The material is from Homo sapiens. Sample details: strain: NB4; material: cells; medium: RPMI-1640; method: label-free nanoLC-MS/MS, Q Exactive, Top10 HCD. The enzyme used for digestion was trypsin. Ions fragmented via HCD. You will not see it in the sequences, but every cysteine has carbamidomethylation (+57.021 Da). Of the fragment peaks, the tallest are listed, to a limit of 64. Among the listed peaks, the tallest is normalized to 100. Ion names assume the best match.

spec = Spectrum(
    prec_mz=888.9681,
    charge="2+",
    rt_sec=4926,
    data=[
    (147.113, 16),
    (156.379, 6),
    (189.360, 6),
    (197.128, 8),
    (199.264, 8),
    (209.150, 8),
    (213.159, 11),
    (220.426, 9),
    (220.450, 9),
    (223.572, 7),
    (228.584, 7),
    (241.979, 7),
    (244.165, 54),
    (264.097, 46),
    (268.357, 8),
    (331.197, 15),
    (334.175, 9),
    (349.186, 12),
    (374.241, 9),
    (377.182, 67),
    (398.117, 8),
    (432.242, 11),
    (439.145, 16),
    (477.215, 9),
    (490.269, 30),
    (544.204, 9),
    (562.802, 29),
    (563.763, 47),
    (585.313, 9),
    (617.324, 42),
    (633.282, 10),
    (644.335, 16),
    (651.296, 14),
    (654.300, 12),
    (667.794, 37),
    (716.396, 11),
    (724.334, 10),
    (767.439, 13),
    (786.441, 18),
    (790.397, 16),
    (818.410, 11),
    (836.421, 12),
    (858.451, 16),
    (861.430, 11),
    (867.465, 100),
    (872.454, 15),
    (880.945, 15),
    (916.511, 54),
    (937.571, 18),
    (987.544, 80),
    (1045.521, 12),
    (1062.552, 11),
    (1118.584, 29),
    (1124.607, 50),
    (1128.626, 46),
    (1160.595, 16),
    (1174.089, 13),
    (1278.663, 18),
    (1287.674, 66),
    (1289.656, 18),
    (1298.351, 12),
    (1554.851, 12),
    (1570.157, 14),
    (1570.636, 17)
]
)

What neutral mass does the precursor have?
A neutral mass of 1775.922 Da follows from (m/z − 1.00728) × 2.

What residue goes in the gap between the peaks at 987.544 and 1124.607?
Delta = 137.063; match: histidine (H) (residue mass 137.059).

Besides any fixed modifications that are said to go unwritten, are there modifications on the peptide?
Yes; carbamylation on the N-terminus.

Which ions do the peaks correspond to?
147.11 y1; 213.16 int LV; 244.17 y2; 264.10 b2; 331.20 y3; 349.19 a3; 377.18 b3; 432.24 y4; 490.27 b4; 562.80 y11(2+); 617.32 y6; 644.34 y12(2+); 716.40 y7; 790.40 b6; 861.43 b7; 916.51 y9; 987.54 y10; 1124.61 y11; 1160.60 b10; 1287.67 y12

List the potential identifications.
[Carbamyl]-YGLIYHASLVGQTSPK (confidence 0.99)

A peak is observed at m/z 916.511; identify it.
m/z 916.511: y9, the last 9 residues (SLVGQTSPK), charge 1+.

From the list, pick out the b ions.
b2, b3, b4, b6, b7 and b10.

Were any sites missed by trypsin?
None were missed.